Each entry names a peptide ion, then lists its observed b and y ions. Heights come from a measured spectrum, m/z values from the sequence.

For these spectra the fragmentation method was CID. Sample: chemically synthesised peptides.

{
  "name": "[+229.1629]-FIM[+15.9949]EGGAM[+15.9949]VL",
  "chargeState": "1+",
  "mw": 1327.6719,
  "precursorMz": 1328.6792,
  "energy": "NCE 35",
  "masses": [1197.585, 951.481, 1098.516, 766.401, 490.323, 880.444, 637.358, 823.422, 952.448, 839.364, 377.239],
  "heights": [100, 45, 45, 25, 12, 12, 11, 9, 5, 4, 1],
  "ann": ["b9", "b7", "b8", "b4", "b2", "b6", "b3", "b5", "y9", "y8", "b1"]
}

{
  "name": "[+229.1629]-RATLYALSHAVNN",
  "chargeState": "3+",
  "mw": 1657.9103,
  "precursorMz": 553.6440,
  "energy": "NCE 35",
  "masses": [509.816, 706.914, 657.380, 621.861, 763.936, 247.104, 494.746, 346.172, 417.209, 453.274, 229.158, 641.300, 1105.657, 417.755, 457.308, 671.440, 754.384],
  "heights": [100, 65, 62, 32, 12, 8, 6, 3, 3, 3, 2, 2, 2, 1, 1, 1, 1],
  "ann": ["b7²⁺", "b11²⁺", "b10²⁺", "b9²⁺", "b12²⁺", "y2", "y9²⁺", "y3", "y4", "b6²⁺", "b2²⁺", "y6", "b8", "b5²⁺", "b2", "b4", "y7"]
}

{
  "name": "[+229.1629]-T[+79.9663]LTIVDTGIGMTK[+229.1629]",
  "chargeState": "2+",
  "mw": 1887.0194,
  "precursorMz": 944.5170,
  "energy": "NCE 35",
  "masses": [936.539, 1150.634, 1051.566, 665.385, 837.468, 1477.850, 1263.718, 835.491, 1364.766, 376.276, 411.184, 477.323, 952.495, 739.429, 1223.649, 608.364, 778.469, 738.400, 1053.543, 1411.711, 524.268, 1110.565, 625.316, 1280.670, 1512.758, 526.286, 418.249, 575.821, 632.363, 682.886],
  "heights": [100, 93, 84, 70, 51, 51, 45, 44, 40, 38, 24, 24, 23, 20, 18, 16, 16, 13, 9, 8, 6, 5, 4, 4, 4, 3, 1, 1, 1, 1],
  "ann": ["y7", "y9", "y8", "y4", "b5", "y12", "y10", "y6", "y11", "y1", "b1", "y2", "b6", "y12²⁺", "b9", "y3", "y5", "b4", "b7", "b11", "b2", "b8", "b3", "b10", "b12", "y8²⁺", "y6²⁺", "y9²⁺", "y10²⁺", "y11²⁺"]
}

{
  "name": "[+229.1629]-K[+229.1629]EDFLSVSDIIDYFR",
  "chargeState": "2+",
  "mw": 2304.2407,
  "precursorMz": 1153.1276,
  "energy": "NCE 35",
  "masses": [831.498, 826.446, 1474.758, 1479.810, 485.251, 1821.005, 740.408, 911.006, 1091.650, 587.428, 978.566, 716.471, 1214.605, 1589.785, 1028.505, 1327.689, 1066.072, 1277.751, 1718.827, 1127.573, 1592.894, 796.950, 941.473, 1178.682, 600.278, 1705.978, 713.362, 853.492, 992.538, 1364.783, 639.379, 682.895, 859.917, 1984.068],
  "heights": [100, 80, 71, 70, 54, 46, 31, 27, 17, 16, 16, 15, 14, 13, 12, 11, 10, 10, 8, 7, 7, 6, 6, 6, 5, 5, 4, 4, 4, 4, 2, 2, 2, 2],
  "ann": ["b3", "y6", "y12", "b9", "y3", "b12", "b9²⁺", "b12²⁺", "b5", "b1", "b4", "b2", "y10", "y13", "y8", "y11", "b14²⁺", "b7", "y14", "y9", "b10", "b10²⁺", "y7", "b6", "y4", "b11", "y5", "b11²⁺", "b13²⁺", "b8", "b7²⁺", "b8²⁺", "y14²⁺", "b13"]
}

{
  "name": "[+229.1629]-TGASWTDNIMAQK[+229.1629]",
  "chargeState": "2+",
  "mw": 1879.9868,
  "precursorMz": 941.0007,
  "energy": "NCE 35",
  "masses": [948.462, 706.412, 575.371, 1149.614, 1175.589, 1062.505, 376.276, 1306.630, 504.334, 1048.566, 546.308, 1422.725, 459.276, 1335.693, 1377.667, 1505.726, 732.388, 819.496, 833.435, 1550.783, 933.539, 388.239, 331.218, 1493.762, 775.895],
  "heights": [100, 62, 43, 40, 36, 34, 31, 30, 28, 26, 24, 24, 23, 22, 22, 21, 20, 18, 18, 16, 14, 12, 9, 5, 2],
  "ann": ["b7", "y4", "y3", "y8", "b9", "b8", "y1", "b10", "y2", "y7", "b4", "y10", "b3", "y9", "b11", "b12", "b5", "y5", "b6", "y12", "y6", "b2", "b1", "y11", "y12²⁺"]
}

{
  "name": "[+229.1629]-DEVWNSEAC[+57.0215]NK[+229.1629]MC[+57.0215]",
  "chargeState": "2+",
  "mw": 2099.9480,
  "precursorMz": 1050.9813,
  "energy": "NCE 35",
  "masses": [961.961, 896.440, 1012.458, 878.886, 474.240, 1342.575, 573.308, 1528.654, 873.430, 345.197, 1089.505, 1228.532, 941.420, 759.387, 960.462, 1141.500, 1756.765, 1160.542, 781.390, 1627.723, 667.347, 1434.616, 1320.573, 764.831, 814.365],
  "heights": [100, 89, 52, 42, 41, 41, 39, 39, 36, 32, 32, 32, 24, 22, 18, 16, 16, 15, 14, 13, 10, 10, 8, 3, 2],
  "ann": ["b12²⁺", "b11²⁺", "y6", "y12²⁺", "b2", "y9", "b3", "y10", "b5", "b1", "b7", "y8", "y5", "b4", "b6", "y7", "y12", "b8", "y4", "y11", "y3", "b10", "b9", "y10²⁺", "y11²⁺"]
}

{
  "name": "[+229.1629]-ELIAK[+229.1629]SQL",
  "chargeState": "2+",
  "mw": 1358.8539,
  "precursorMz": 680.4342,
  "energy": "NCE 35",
  "masses": [614.887, 775.488, 507.342, 472.297, 585.381, 888.572, 1001.656, 359.213, 550.858, 704.450, 656.418, 1013.676, 1100.708],
  "heights": [100, 48, 39, 35, 32, 31, 30, 29, 23, 16, 15, 2, 1],
  "ann": ["b7²⁺", "y5", "b5²⁺", "b2", "b3", "y6", "y7", "b1", "b6²⁺", "y4", "b4", "b5", "b6"]
}

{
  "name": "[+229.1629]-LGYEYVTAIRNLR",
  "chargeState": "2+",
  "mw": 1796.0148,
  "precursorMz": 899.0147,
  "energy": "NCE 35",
  "masses": [692.382, 855.445, 811.959, 1105.648, 343.254, 954.513, 755.417, 1622.910, 563.339, 698.395, 1126.598, 1239.682, 400.276, 1055.561, 1395.783, 402.246, 742.468, 843.516, 1454.775, 727.891, 942.584, 1234.690, 1397.754, 1509.826, 558.347, 671.431, 699.380],
  "heights": [100, 61, 56, 56, 50, 44, 39, 39, 33, 33, 33, 33, 22, 22, 22, 17, 17, 17, 17, 11, 11, 11, 11, 11, 6, 6, 6],
  "ann": ["b4", "b5", "b12²⁺", "y9", "b1", "b6", "b11²⁺", "b12", "b3", "b10²⁺", "b8", "b9", "b2", "b7", "b10", "y3", "y6", "y7", "y12", "y12²⁺", "y8", "y10", "y11", "b11", "y4", "y5", "y11²⁺"]
}

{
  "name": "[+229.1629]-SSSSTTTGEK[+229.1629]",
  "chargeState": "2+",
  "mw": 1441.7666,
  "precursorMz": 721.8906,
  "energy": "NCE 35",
  "masses": [1067.505, 376.276, 663.387, 865.483, 764.435, 952.515, 562.340, 1039.547, 1126.579, 881.441, 679.346, 491.266, 578.298, 505.318, 938.463, 780.394, 317.202, 404.234, 563.793, 520.277, 433.245, 382.721],
  "heights": [100, 78, 49, 48, 47, 43, 42, 40, 38, 34, 32, 26, 24, 23, 23, 19, 16, 14, 12, 7, 4, 2],
  "ann": ["b9", "y1", "y4", "y6", "y5", "y7", "y3", "y8", "y9", "b7", "b5", "b3", "b4", "y2", "b8", "b6", "b1", "b2", "y9²⁺", "y8²⁺", "y6²⁺", "y5²⁺"]
}

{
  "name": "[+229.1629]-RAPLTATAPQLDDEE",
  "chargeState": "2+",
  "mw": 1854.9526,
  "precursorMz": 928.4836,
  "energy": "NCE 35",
  "masses": [790.436, 732.922, 1011.615, 854.957, 845.352, 618.867, 675.409, 839.530, 940.578, 506.311, 620.241, 768.493, 667.445, 386.271, 1236.726, 457.308, 916.389, 470.793, 554.361, 1349.810, 1399.659, 554.837, 748.300, 1017.437, 1189.522, 1470.696],
  "heights": [100, 80, 42, 34, 33, 15, 9, 7, 7, 6, 6, 6, 5, 4, 4, 3, 3, 2, 2, 2, 2, 1, 1, 1, 1, 1],
  "ann": ["b13²⁺", "b12²⁺", "b8", "b14²⁺", "y7", "b10²⁺", "b11²⁺", "b6", "b7", "b8²⁺", "y5", "b5", "b4", "b1", "b10", "b2", "y8", "b7²⁺", "b3", "b11", "y13", "b9²⁺", "y6", "y9", "y11", "y14"]
}

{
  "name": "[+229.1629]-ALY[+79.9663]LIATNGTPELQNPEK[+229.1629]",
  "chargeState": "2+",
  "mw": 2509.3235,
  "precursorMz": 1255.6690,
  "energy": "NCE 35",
  "masses": [1183.652, 1341.721, 883.489, 954.526, 602.371, 716.414, 770.405, 1169.617, 957.557, 1627.849, 844.473, 1455.764, 1556.812, 1284.700, 376.276, 657.321, 1055.574, 1226.638, 1794.924, 414.291, 1105.569, 1666.865, 1908.967, 1086.599, 1327.686, 1553.781, 1740.933, 505.318, 1049.027, 927.512, 671.364, 814.428, 870.970, 1424.739, 1854.017, 728.386],
  "heights": [100, 96, 49, 40, 33, 29, 24, 24, 22, 18, 17, 16, 16, 15, 14, 14, 9, 9, 7, 6, 6, 6, 6, 5, 5, 5, 5, 4, 4, 3, 2, 2, 2, 2, 2, 1],
  "ann": ["y8", "y10", "b5", "b6", "y3", "y4", "b4", "b8", "y6", "y13", "y5", "y11", "y12", "y9", "y1", "b3", "b7", "b9", "b14", "b2", "y17²⁺", "b13", "b15", "y7", "b10", "b12", "y14", "y2", "y16²⁺", "y15²⁺", "y10²⁺", "y13²⁺", "y14²⁺", "b11", "y15", "y11²⁺"]
}

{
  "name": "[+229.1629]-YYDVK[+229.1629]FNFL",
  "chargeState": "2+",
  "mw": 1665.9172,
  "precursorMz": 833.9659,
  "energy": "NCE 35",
  "masses": [671.324, 996.608, 768.419, 694.884, 564.329, 637.853, 1274.698, 393.213, 770.392, 897.540, 1111.635, 556.297, 1127.650],
  "heights": [100, 82, 57, 53, 27, 20, 18, 13, 12, 12, 11, 7, 3],
  "ann": ["b3", "y6", "b8²⁺", "b7²⁺", "b5²⁺", "y8²⁺", "y8", "y3", "b4", "y5", "y7", "b2", "b5"]
}

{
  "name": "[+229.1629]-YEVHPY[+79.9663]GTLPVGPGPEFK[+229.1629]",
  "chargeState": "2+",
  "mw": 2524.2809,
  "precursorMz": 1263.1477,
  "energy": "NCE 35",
  "masses": [1156.656, 758.403, 960.535, 1767.892, 522.276, 903.514, 1670.839, 621.345, 1369.639, 1565.760, 1370.788, 523.344, 749.440, 1622.782, 1059.604, 1155.507, 376.276, 884.450, 1075.514, 806.461, 1002.513, 1098.486, 393.234, 714.408, 1001.979, 1427.810, 1466.692, 1904.951, 733.850, 860.421, 952.979, 1067.035, 1776.856, 685.898, 855.456, 937.458, 1269.740, 1719.834, 685.323, 835.923, 888.932, 578.832, 635.374, 783.384, 811.895],
  "heights": [100, 83, 75, 39, 33, 33, 33, 30, 28, 28, 23, 18, 14, 14, 11, 9, 7, 7, 7, 6, 6, 6, 5, 5, 5, 5, 5, 5, 4, 4, 4, 4, 4, 3, 3, 3, 3, 3, 2, 2, 2, 1, 1, 1, 1],
  "ann": ["y9", "b4", "y7", "y14", "b2", "y6", "y13", "b3", "b9", "b11", "y11", "y2", "y4", "b12", "y8", "b7", "y1", "y14²⁺", "b17²⁺", "y5", "y16²⁺", "b6", "b1", "y12²⁺", "b16²⁺", "y12", "b10", "y15", "b10²⁺", "b13²⁺", "y15²⁺", "y17²⁺", "b14", "y11²⁺", "b5", "b15²⁺", "y10", "b13", "b9²⁺", "y13²⁺", "b14²⁺", "y9²⁺", "y10²⁺", "b11²⁺", "b12²⁺"]
}

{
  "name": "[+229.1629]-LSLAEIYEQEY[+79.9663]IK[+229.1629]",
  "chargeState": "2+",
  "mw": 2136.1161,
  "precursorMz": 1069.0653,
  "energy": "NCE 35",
  "masses": [1019.597, 743.450, 856.534, 1281.597, 1148.640, 376.276, 1394.681, 614.407, 1761.855, 543.370, 732.389, 1405.741, 1594.760, 1276.699, 430.286, 489.360, 1794.876, 989.491, 1648.771, 343.254, 1523.723, 1707.844, 897.942, 861.432, 1118.533],
  "heights": [100, 34, 33, 29, 20, 15, 15, 12, 11, 10, 10, 9, 9, 7, 6, 6, 6, 5, 5, 4, 4, 4, 3, 2, 1],
  "ann": ["b7", "b5", "b6", "y7", "b8", "y1", "y8", "b4", "b12", "b3", "y3", "b10", "y10", "b9", "b2", "y2", "y12", "y5", "b11", "b1", "y9", "y11", "y12²⁺", "y4", "y6"]
}